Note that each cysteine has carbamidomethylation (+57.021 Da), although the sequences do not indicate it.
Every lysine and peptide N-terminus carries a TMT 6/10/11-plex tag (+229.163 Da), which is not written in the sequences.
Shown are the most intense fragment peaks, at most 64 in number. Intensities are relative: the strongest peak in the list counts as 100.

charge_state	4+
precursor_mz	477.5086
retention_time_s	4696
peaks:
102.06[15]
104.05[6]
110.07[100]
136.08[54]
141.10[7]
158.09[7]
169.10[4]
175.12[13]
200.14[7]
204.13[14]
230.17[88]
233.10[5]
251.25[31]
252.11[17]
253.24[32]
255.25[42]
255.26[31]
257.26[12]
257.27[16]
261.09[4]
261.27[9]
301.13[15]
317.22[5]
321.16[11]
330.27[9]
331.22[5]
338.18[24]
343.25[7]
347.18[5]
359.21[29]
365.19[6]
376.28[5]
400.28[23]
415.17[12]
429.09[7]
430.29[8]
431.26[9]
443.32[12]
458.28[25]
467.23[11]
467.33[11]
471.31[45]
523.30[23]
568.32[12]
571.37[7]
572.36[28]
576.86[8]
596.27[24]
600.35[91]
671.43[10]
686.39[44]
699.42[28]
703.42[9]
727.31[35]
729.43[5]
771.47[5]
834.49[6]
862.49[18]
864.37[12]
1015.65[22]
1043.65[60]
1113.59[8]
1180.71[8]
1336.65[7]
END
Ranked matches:
#1 EVLDKHMEEYR - 99%
Monoisotopic mass: 1906.0024 Da
Error: +1.5 ppm
Explained intensity: 48%
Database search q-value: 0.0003
Protein: Apolipoprotein A-Ib (A0A3Q2D4Y7)
Location: 126-136
Protein's organism: Cyprinodon variegatus
Order not shown by the fragments: none
Fragment matches: 110.07: H immonium, 230.17: intact tag, 1043.65: b_5, 136.08: Y immonium, 686.39: b_4, 727.31: y_5, 359.21: b_1, 458.28: b_2, 596.27: y_4, 338.18: y_2, 1015.65: a_5, 102.06: E immonium, 175.12: y_1, 864.37: y_6, 321.16: y_2-NH3, 467.23: y_3, 430.29: a_2, 1180.71: b_6, 158.09: y_1-NH3, 571.37: b_3, 1336.65: y_8, 104.05: M immonium, 331.22: a_1

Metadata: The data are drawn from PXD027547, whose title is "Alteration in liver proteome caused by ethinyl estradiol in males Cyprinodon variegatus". The sample derives from Cyprinodon variegatus. Protease used: trypsin. MS/MS acquired on LTQ Orbitrap Elite.